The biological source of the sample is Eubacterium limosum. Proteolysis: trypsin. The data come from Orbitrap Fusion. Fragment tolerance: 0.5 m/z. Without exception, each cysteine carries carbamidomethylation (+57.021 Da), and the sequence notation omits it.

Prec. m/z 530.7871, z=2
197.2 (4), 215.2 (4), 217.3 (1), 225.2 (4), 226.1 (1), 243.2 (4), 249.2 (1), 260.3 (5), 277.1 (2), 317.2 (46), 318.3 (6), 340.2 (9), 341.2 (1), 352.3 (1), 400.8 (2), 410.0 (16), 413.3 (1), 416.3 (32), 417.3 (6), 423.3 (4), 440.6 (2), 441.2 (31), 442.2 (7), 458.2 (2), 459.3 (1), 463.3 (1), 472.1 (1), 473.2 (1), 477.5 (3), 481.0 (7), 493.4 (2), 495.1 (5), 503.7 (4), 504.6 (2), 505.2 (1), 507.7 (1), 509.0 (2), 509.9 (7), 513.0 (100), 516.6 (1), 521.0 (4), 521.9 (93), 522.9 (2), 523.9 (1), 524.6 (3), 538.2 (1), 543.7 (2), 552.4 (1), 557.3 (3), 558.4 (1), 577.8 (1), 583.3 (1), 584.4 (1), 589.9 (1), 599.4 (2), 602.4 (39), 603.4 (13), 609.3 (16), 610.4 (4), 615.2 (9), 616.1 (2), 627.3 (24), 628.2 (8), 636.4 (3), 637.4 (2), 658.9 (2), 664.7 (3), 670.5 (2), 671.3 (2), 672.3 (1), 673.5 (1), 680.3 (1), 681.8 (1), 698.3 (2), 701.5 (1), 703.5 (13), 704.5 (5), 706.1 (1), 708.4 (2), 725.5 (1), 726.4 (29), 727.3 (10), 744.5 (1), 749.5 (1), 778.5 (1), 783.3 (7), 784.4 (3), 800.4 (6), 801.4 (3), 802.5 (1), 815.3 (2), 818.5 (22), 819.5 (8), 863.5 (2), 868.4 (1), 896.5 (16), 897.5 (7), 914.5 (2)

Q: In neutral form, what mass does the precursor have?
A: Mass (neutral) 1059.560 Da, computed as (m/z − 1.00728) × 2.

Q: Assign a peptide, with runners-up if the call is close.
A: EIDTWVGLK, almost certain, 99%

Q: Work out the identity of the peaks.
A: 215.2 = a2; 225.2 = b2-H2O; 260.3 = y2; 317.2 = y3; 340.2 = b3-H2O; 410.0 = y7++; 416.3 = y4; 417.3 = y4 13C; 441.2 = b4-H2O; 442.2 = b4-H2O 13C; 521.9 = prec-H2O++; 602.4 = y5; 603.4 = y5 13C; 627.3 = b5-H2O; 628.2 = b5-H2O 13C; 703.5 = y6; 704.5 = y6 13C; 726.4 = b6-H2O; 727.3 = b6-H2O 13C; 783.3 = b7-H2O; 784.4 = b7-H2O 13C; 800.4 = y7-H2O; 818.5 = y7; 819.5 = y7 13C; 896.5 = b8-H2O; 897.5 = b8-H2O 13C

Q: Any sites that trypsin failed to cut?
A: No site was missed.